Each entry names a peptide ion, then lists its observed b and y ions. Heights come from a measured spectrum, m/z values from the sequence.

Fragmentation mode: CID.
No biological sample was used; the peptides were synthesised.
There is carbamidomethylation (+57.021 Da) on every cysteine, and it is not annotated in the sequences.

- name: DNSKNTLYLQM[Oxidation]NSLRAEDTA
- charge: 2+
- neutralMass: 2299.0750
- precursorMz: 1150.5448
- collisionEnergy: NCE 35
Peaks
• 559.2471 → 67 "b5"
• 662.3104 → 111 "y6"
• 773.3788 → 111 "b7"
• 775.3945 → 67 "y7"
• 862.4265 → 89 "y8"
• 897.9438 → 133 "b15(2+)"
• 928.4464 → 22 "y16(2+)"
• 933.4623 → 89 "b16(2+)"
• 936.4421 → 67 "b8"
• 976.4694 → 111 "y9"
• 992.4938 → 89 "y17(2+)"
• 997.9836 → 178 "b17(2+)"
• 1036.0099 → 89 "y18(2+)"
• 1049.5262 → 133 "b9"
• 1055.4971 → 844 "b18(2+)"
• 1093.0314 → 1000 "y19(2+)"
• 1106.0210 → 178 "b19(2+)"
• 1123.5048 → 222 "y10"
• 1177.5848 → 44 "b10"
• 1251.5634 → 178 "y11"
• 1364.6475 → 267 "y12"
• 1438.6631 → 44 "b12"
• 1527.7108 → 400 "y13"
• 1640.7948 → 67 "y14"
• 1741.8425 → 67 "y15"
• 1855.8855 → 133 "y16"
$$$$

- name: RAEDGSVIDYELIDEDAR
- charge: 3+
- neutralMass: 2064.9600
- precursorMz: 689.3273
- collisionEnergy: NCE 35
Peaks
• 246.1561 → 80 "y2"
• 357.1881 → 20 "b3"
• 361.1830 → 100 "y3"
• 414.7141 → 40 "b8(2+)"
• 416.2140 → 50 "y7(2+)"
• 472.2150 → 110 "b4"
• 480.7353 → 40 "y8(2+)"
• 490.2256 → 200 "y4"
• 529.2365 → 10 "b5"
• 553.7593 → 120 "b10(2+)"
• 562.2669 → 50 "y9(2+)"
• 605.2526 → 800 "y5"
• 616.2686 → 30 "b6"
• 618.2806 → 590 "b11(2+)"
• 619.7804 → 40 "y10(2+)"
• 674.8226 → 590 "b12(2+)"
• 715.3369 → 110 "b7"
• 718.3366 → 600 "y6"
• 731.3646 → 1000 "b13(2+)"
• 788.8781 → 350 "b14(2+)"
• 828.4210 → 190 "b8"
• 831.4207 → 240 "y7"
• 853.3994 → 260 "b15(2+)"
• 910.9129 → 220 "b16(2+)"
• 943.4479 → 110 "b9"
• 946.4315 → 250 "b17(2+)"
• 960.4633 → 90 "y8"
• 1106.5112 → 40 "b10"
• 1123.5266 → 30 "y9"
• 1235.5538 → 120 "b11"
• 1238.5536 → 30 "y10"
• 1348.6379 → 50 "b12"
$$$$

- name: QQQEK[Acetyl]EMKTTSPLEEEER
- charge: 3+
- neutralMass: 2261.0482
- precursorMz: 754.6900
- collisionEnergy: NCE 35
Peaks
• 257.1244 → 20 "b2"
• 304.1616 → 90 "y2"
• 385.1830 → 20 "b3"
• 402.6903 → 10 "y6(2+)"
• 433.2041 → 70 "y3"
• 451.2167 → 360 "y7(2+)"
• 494.7327 → 170 "y8(2+)"
• 514.2256 → 20 "b4"
• 536.7582 → 10 "b8(2+)"
• 545.2566 → 30 "y9(2+)"
• 562.2467 → 110 "y4"
• 587.2820 → 30 "b9(2+)"
• 595.7804 → 20 "y10(2+)"
• 637.8059 → 40 "b10(2+)"
• 659.8279 → 210 "y11(2+)"
• 681.3219 → 70 "b11(2+)"
• 684.3311 → 40 "b5"
• 691.2893 → 180 "y5"
• 725.3481 → 370 "y12(2+)"
• 729.8483 → 20 "b12(2+)"
• 789.8694 → 90 "y13(2+)"
• 804.3734 → 100 "y6"
• 813.3737 → 30 "b6"
• 850.9116 → 10 "b14(2+)"
• 874.9222 → 240 "y14(2+)"
• 901.4261 → 1000 "y7"
• 915.4329 → 20 "b15(2+)"
• 939.4435 → 110 "y15(2+)"
• 944.4142 → 50 "b7"
• 979.9542 → 40 "b16(2+)"
• 988.4582 → 550 "y8"
• 1003.4728 → 220 "y16(2+)"
• 1044.4755 → 10 "b17(2+)"
• 1067.5021 → 30 "y17(2+)"
• 1072.5092 → 20 "b8"
• 1089.5059 → 230 "y9"
• 1173.5569 → 20 "b9"
• 1190.5536 → 280 "y10"
• 1274.6045 → 20 "b10"
• 1361.6366 → 30 "b11"
$$$$

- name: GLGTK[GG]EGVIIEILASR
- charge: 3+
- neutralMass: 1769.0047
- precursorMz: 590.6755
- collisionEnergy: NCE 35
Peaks
• 175.1190 → 50 "y1"
• 228.1343 → 20 "b3"
• 262.1510 → 330 "y2"
• 280.1818 → 20 "y5(2+)"
• 329.1819 → 20 "b4"
• 333.1881 → 940 "y3"
• 344.7030 → 40 "y6(2+)"
• 379.1956 → 50 "b7(2+)"
• 401.2451 → 170 "y7(2+)"
• 428.7298 → 60 "b8(2+)"
• 446.2722 → 540 "y4"
• 457.7871 → 100 "y8(2+)"
• 485.2718 → 220 "b9(2+)"
• 507.3213 → 20 "y9(2+)"
• 535.8320 → 30 "y10(2+)"
• 541.8138 → 320 "b10(2+)"
• 559.3562 → 670 "y5"
• 571.3198 → 140 "b5"
• 600.3533 → 20 "y11(2+)"
• 606.3351 → 320 "b11(2+)"
• 662.8772 → 480 "b12(2+)"
• 688.3988 → 430 "y6"
• 700.3624 → 60 "b6"
• 719.4192 → 1000 "b13(2+)"
• 721.4223 → 70 "y12(2+)"
• 754.9377 → 300 "b14(2+)"
• 757.3839 → 40 "b7"
• 771.9461 → 60 "y13(2+)"
• 798.4538 → 250 "b15(2+)"
• 800.4568 → 160 "y14(2+)"
• 801.4828 → 340 "y7"
• 856.4523 → 140 "b8"
• 856.9989 → 60 "y15(2+)"
• 914.5670 → 30 "y8"
• 969.5364 → 130 "b9"
• 1082.6205 → 50 "b10"
• 1211.6631 → 20 "b11"
$$$$

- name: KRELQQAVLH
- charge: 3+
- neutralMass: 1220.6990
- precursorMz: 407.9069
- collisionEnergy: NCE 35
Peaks
• 143.1053 → 18 "b2(2+)"
• 156.0768 → 873 "y1"
• 184.6183 → 91 "y3(2+)"
• 264.1686 → 127 "b4(2+)"
• 269.1608 → 255 "y2"
• 284.1661 → 91 "y5(2+)"
• 285.2033 → 55 "b2"
• 328.1979 → 218 "b5(2+)"
• 348.1954 → 55 "y6(2+)"
• 368.2292 → 327 "y3"
• 392.2272 → 273 "b6(2+)"
• 414.2459 → 55 "b3"
• 427.7458 → 182 "b7(2+)"
• 439.2664 → 600 "y4"
• 469.2587 → 182 "y8(2+)"
• 477.2800 → 382 "b8(2+)"
• 527.3300 → 182 "b4"
• 533.8220 → 1000 "b9(2+)"
• 547.3093 → 236 "y9(2+)"
• 567.3250 → 309 "y5"
• 655.3886 → 109 "b5"
• 783.4471 → 36 "b6"
$$$$

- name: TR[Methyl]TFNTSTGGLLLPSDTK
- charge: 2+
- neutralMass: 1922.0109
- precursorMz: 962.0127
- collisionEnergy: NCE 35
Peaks
• 363.1874 → 10 "y3"
• 450.2195 → 10 "y4"
• 547.2722 → 560 "y5"
• 634.3307 → 20 "b5"
• 660.3563 → 110 "y6"
• 688.8802 → 20 "b13(2+)"
• 735.3784 → 20 "b6"
• 773.4404 → 70 "y7"
• 780.9227 → 10 "b15(2+)"
• 822.4105 → 10 "b7"
• 886.5244 → 20 "y8"
• 888.9600 → 20 "b17(2+)"
• 911.4889 → 10 "y17(2+)"
• 923.4581 → 30 "b8"
• 943.5459 → 20 "y9"
• 980.4796 → 10 "b9"
• 1000.5673 → 20 "y10"
• 1037.5011 → 30 "b10"
• 1101.6150 → 20 "y11"
• 1150.5851 → 70 "b11"
• 1188.6471 → 10 "y12"
• 1263.6692 → 190 "b12"
• 1376.7533 → 1000 "b13"
• 1550.8060 → 10 "y15"
• 1560.8380 → 20 "b15"
• 1651.8538 → 10 "y16"
• 1675.8650 → 270 "b16"
• 1776.9126 → 10 "b17"
$$$$

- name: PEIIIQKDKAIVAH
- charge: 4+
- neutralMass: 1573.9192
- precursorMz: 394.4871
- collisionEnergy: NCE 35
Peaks
• 156.0768 → 539 "y1"
• 213.4710 → 103 "y6(3+)"
• 220.1368 → 154 "y4(2+)"
• 227.1139 → 654 "y2"
• 255.6554 → 167 "y5(2+)"
• 294.5116 → 26 "y8(3+)"
• 319.7029 → 205 "y6(2+)"
• 326.1823 → 1000 "y3"
• 337.1978 → 64 "y9(3+)"
• 340.1867 → 410 "b3"
• 355.8816 → 51 "b9(3+)"
• 374.8925 → 205 "y10(3+)"
• 377.2163 → 192 "y7(2+)"
• 379.5606 → 654 "b10(3+)"
• 411.7578 → 77 "b7(2+)"
• 412.5872 → 128 "y11(3+)"
• 417.2553 → 167 "b11(3+)"
• 439.2664 → 487 "y4"
• 441.2638 → 705 "y8(2+)"
• 450.2781 → 923 "b12(3+)"
• 453.2708 → 885 "b4"
• 469.2713 → 218 "b8(2+)"
• 473.9572 → 179 "b13(3+)"
• 493.2961 → 461 "y13(3+)"
• 505.2931 → 423 "y9(2+)"
• 510.3035 → 218 "y5"
• 533.3188 → 564 "b9(2+)"
• 561.8351 → 577 "y10(2+)"
• 566.3548 → 218 "b5"
• 568.8373 → 218 "b10(2+)"
• 618.3771 → 128 "y11(2+)"
• 625.3793 → 51 "b11(2+)"
• 638.3984 → 51 "y6"
• 674.9192 → 13 "y12(2+)"
• 694.4134 → 51 "b6"
• 753.4254 → 51 "y7"
• 822.5084 → 26 "b7"
• 881.5203 → 13 "y8"
• 937.5353 → 38 "b8"
$$$$

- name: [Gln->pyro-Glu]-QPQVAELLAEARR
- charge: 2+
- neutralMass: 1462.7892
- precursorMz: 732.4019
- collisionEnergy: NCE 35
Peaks
• 209.0921 → 30 "b2"
• 331.2201 → 10 "y2"
• 337.1506 → 1000 "b3"
• 358.2141 → 20 "y6(2+)"
• 402.2572 → 300 "y3"
• 414.7561 → 380 "y7(2+)"
• 436.2191 → 760 "b4"
• 479.2774 → 50 "y8(2+)"
• 507.2562 → 630 "b5"
• 514.7960 → 230 "y9(2+)"
• 531.2997 → 40 "y4"
• 564.3302 → 90 "y10(2+)"
• 602.3369 → 140 "y5"
• 628.3595 → 140 "y11(2+)"
• 636.2988 → 450 "b6"
• 676.8859 → 20 "y12(2+)"
• 715.4210 → 110 "y6"
• 749.3828 → 270 "b7"
• 828.5050 → 150 "y7"
• 862.4669 → 150 "b8"
• 933.5040 → 70 "b9"
• 957.5476 → 60 "y8"
• 1028.5847 → 70 "y9"
• 1127.6531 → 10 "y10"
• 1289.6848 → 380 "b12"
$$$$

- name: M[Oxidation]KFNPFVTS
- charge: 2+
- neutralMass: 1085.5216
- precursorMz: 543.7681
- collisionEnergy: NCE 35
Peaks
• 207.0975 → 289 "y2"
• 306.1660 → 22 "y3"
• 391.1887 → 89 "b6(2+)"
• 423.2061 → 22 "b3"
• 440.7229 → 400 "b7(2+)"
• 491.2468 → 1000 "b8(2+)"
• 537.2490 → 89 "b4"
• 550.2871 → 67 "y5"
• 664.3301 → 44 "y6"
• 781.3702 → 133 "b6"
• 811.3985 → 44 "y7"
• 880.4386 → 800 "b7"
$$$$

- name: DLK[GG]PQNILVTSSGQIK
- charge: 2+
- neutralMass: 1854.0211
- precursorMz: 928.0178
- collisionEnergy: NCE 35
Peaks
• 445.2769 → 10 "y4"
• 471.2562 → 420 "b3"
• 532.3090 → 20 "y5"
• 619.3409 → 50 "y6"
• 692.8934 → 40 "y13(2+)"
• 696.3675 → 20 "b5"
• 720.3887 → 170 "y7"
• 798.4230 → 20 "b14(2+)"
• 810.4105 → 10 "b6"
• 813.9623 → 400 "y14(2+)"
• 819.4570 → 90 "y8"
• 854.9650 → 20 "b15(2+)"
• 870.5043 → 70 "y15(2+)"
• 932.5411 → 30 "y9"
• 1036.5786 → 40 "b8"
• 1045.6252 → 30 "y10"
• 1135.6470 → 90 "b9"
• 1159.6681 → 40 "y11"
• 1236.6947 → 20 "b10"
• 1287.7267 → 10 "y12"
• 1384.7794 → 1000 "y13"
$$$$

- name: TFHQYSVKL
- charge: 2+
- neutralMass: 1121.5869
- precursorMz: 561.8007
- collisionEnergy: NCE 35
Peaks
• 249.1234 → 40 "b2"
• 260.1969 → 120 "y2"
• 339.1557 → 10 "b5(2+)"
• 359.2653 → 30 "y3"
• 369.2133 → 20 "y6(2+)"
• 382.6718 → 10 "b6(2+)"
• 386.1823 → 120 "b3"
• 432.2060 → 20 "b7(2+)"
• 437.7427 → 1000 "y7(2+)"
• 446.2973 → 90 "y4"
• 496.2534 → 130 "b8(2+)"
• 511.2769 → 230 "y8(2+)"
• 514.2408 → 140 "b4"
• 609.3607 → 180 "y5"
• 677.3042 → 110 "b5"
• 737.4192 → 160 "y6"
• 764.3362 → 90 "b6"
• 863.4046 → 360 "b7"
• 874.4781 → 260 "y7"
• 991.4996 → 30 "b8"
$$$$